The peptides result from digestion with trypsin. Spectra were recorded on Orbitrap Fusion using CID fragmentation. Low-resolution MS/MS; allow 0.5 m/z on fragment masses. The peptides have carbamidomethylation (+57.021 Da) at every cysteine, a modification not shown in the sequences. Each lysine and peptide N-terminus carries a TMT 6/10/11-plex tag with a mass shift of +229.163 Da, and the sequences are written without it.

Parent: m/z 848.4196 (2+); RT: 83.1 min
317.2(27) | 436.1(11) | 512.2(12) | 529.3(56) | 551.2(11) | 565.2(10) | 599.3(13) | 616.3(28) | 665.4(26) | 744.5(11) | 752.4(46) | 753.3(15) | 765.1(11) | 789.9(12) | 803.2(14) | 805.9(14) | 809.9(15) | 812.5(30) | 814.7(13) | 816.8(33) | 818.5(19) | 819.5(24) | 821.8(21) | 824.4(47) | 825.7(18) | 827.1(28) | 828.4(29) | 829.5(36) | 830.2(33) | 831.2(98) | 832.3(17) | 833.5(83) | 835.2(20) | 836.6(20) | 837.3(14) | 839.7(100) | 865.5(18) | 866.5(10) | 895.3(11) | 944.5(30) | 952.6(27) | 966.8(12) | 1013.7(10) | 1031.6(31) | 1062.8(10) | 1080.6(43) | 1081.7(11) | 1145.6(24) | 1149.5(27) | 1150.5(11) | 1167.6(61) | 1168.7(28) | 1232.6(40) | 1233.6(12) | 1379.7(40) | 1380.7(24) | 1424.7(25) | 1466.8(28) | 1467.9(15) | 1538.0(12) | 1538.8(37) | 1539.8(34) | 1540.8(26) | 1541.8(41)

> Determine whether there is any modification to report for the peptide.
No.

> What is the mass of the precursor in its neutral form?
A neutral mass of 1694.825 Da follows from (m/z − 1.00728) × 2.

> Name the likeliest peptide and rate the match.
SFSNSLSQSPCPR
Probability: 0.99

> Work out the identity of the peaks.
317.2 -> b1+, 512.2 -> y4-NH3+, 529.3 -> y4+, 599.3 -> y5-NH3+, 616.3 -> y5+, 665.4 -> b4+, 744.5 -> y6+, 752.4 -> b5+, 753.3 -> b5+ isotope, 839.7 -> precursor-H2O++, 865.5 -> b6+, 866.5 -> b6+ isotope, 944.5 -> y8+, 952.6 -> b7+, 1031.6 -> y9+, 1080.6 -> b8+, 1081.7 -> b8+ isotope, 1145.6 -> y10+, 1167.6 -> b9+, 1168.7 -> b9+ isotope, 1232.6 -> y11+, 1233.6 -> y11+ isotope, 1379.7 -> y12+, 1380.7 -> y12+ isotope, 1424.7 -> b11+

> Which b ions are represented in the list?
b1, b4, b5, b6, b7, b8, b9 and b11.